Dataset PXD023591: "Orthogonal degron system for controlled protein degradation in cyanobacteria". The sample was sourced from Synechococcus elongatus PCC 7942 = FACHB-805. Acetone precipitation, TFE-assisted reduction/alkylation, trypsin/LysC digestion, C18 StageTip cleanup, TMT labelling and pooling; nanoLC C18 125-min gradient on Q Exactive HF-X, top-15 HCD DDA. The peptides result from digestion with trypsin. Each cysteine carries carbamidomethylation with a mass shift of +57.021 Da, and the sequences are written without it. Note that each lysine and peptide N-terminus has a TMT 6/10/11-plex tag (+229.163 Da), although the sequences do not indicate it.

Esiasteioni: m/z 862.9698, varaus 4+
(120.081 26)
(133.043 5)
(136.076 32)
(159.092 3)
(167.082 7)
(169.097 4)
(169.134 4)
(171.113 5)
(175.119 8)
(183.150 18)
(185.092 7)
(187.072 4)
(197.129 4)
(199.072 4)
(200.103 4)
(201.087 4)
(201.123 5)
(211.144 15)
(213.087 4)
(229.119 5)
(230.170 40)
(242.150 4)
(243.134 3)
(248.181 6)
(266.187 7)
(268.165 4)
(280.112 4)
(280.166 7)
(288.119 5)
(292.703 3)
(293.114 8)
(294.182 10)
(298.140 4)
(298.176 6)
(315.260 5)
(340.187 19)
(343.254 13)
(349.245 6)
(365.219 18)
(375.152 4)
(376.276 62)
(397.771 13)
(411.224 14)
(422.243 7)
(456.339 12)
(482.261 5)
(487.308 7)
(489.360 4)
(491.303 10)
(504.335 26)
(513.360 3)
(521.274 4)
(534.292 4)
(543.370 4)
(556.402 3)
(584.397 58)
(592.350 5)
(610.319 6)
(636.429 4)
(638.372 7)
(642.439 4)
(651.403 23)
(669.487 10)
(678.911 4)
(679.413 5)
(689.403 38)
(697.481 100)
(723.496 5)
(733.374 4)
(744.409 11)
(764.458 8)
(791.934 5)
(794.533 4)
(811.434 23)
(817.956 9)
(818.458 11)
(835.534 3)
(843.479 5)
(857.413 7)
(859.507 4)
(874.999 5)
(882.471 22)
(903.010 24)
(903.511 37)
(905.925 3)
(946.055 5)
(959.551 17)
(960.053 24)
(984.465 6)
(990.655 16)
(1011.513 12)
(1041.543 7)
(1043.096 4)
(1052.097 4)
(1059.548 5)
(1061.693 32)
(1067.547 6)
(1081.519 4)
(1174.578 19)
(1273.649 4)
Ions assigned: [(376.276, "y1"), (504.335, "y2"), (651.403, "y3"), (811.434, "y4"), (882.471, "y5"), (1011.513, "y6"), (1174.578, "y7"), (1273.649, "y8"), (343.254, "b1"), (456.339, "b2"), (584.397, "b3"), (697.481, "b4"), (794.533, "b5"), (990.655, "b7"), (1061.693, "b8"), (487.308, "y2-NH3"), (315.260, "a1"), (556.402, "a3"), (669.487, "a4"), (169.097, "internal AP"), (169.134, "internal PV-CO"), (171.113, "internal VA"), (183.150, "internal LP-CO"), (187.072, "internal AD"), (197.129, "internal PV"), (200.103, "internal AQ"), (201.087, "internal EA"), (211.144, "internal LP"), (242.150, "internal LQ"), (243.134, "internal LE"), (268.165, "internal PVA"), (288.119, "internal TAD"), (293.114, "internal YE"), (294.182, "internal PPV"), (340.187, "internal PLE"), (365.219, "internal PPVA"), (375.152, "internal STAD"), (411.224, "internal APLE"), (482.261, "internal PLEAA"), (610.319, "internal PLEAAQ"), (120.081, "F immonium"), (133.043, "C(cam) immonium"), (136.076, "Y immonium"), (230.170, "tag ion")]
Sequence: LLQLPPVAPLEAAQSTADMVYEACFQK
Probability correct: 0.90
Not ruled out: -
Matched intensity: 63%; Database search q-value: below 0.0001; Neutral mass: 3447.850 Da